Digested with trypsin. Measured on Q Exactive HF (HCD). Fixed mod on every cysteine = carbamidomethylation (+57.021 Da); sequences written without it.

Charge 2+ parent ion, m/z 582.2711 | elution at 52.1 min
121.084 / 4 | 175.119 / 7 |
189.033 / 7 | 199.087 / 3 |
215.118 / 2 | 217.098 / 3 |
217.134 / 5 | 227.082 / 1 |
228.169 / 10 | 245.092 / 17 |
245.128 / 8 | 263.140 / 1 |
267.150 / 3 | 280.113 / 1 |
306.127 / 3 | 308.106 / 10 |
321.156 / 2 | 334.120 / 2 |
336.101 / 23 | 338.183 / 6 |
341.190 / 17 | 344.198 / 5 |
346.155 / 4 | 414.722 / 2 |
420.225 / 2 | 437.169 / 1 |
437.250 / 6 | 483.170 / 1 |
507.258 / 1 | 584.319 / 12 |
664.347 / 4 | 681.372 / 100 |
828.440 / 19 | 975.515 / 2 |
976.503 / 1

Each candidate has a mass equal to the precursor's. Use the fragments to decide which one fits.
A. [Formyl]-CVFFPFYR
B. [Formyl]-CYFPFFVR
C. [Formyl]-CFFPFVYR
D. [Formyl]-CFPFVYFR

C. For the b and y ions, the match counts are 4 for A, 3 for B, 12 for C and 7 for D.

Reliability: 0.90
Assignments:
y1 175.119
b1 189.033
internal FP-CO 217.134
internal FP 245.128
internal VY 263.140
a2 308.106
y2-NH3 321.156
b2 336.101
y2 338.183
y5 2+ 341.190
internal PFV 344.198
y6 2+ 414.722
y3-NH3 420.225
y3 437.250
b3 483.170
internal PFVY 507.258
y4 584.319
y5-NH3 664.347
y5 681.372
y6 828.440
y7 975.515